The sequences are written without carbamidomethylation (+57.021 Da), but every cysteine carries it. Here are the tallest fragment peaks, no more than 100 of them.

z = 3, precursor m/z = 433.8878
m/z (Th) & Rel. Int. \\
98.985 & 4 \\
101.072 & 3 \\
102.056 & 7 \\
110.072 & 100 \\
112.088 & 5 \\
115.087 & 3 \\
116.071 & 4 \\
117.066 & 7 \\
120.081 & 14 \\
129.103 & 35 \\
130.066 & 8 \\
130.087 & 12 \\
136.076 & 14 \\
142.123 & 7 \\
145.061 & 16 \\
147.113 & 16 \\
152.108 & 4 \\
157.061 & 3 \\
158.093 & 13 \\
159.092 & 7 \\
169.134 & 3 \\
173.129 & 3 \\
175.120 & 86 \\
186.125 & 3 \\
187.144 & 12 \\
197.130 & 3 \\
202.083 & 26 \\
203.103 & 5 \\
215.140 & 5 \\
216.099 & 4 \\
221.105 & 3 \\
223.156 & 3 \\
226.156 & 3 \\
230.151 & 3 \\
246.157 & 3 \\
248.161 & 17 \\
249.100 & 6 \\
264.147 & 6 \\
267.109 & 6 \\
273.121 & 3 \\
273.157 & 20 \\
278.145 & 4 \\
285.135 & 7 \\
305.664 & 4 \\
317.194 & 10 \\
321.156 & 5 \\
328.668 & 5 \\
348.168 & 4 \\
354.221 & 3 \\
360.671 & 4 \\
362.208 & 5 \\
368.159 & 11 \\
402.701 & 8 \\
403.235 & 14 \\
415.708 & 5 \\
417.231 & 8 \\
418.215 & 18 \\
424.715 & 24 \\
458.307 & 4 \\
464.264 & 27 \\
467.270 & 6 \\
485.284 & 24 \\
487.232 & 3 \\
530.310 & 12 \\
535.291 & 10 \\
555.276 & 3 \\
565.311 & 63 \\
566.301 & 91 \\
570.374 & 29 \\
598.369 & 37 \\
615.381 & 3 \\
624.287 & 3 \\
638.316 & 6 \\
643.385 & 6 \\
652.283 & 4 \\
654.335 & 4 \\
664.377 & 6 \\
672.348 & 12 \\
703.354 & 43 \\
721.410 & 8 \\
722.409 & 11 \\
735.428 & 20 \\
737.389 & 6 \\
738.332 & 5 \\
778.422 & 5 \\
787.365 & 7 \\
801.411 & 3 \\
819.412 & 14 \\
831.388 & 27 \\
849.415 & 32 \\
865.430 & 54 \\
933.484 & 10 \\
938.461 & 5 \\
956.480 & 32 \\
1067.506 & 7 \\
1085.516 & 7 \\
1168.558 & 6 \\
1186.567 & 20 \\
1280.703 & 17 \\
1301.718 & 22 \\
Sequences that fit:
  LTEHFHTWTK - 99%
Modified residues: none; Formula: C61H86N16O16; Precursor error: +0.6 ppm; Share of listed intensity explained: 27%; Residues whose order the peaks leave open: T7-W8
Peak identities: 102.056 imm(E) | 110.072 imm(H) | 116.071 y2-NH3^2 | 120.081 imm(F) | 129.103 y1-H2O | 130.087 y1-NH3 | 147.113 y1 | 159.092 imm(W) | 187.144 a2 | 197.130 b2-H2O | 215.140 b2 | 230.151 y2-H2O | 248.161 y2 | 368.159 TEH internal | 535.291 y4 | 654.335 y5-H2O | 672.348 y5 | 801.411 y6-H2O | 819.412 y6 | 938.461 y7-H2O | 956.480 y7 | 1067.506 y8-H2O | 1085.516 y8 | 1168.558 y9-H2O | 1186.567 y9

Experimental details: The sample was obtained from Enterobacter cloacae. Experimental condition: strain: ATCC 23355; material: cell lysate; extract: streptavidin enrichment of click-labelled proteins. The digest was prepared with trypsin. Spectrometer: Q Exactive Plus. These are deconvoluted peaks, so an ion of higher charge, the precursor included, can appear at its 1+ m/z.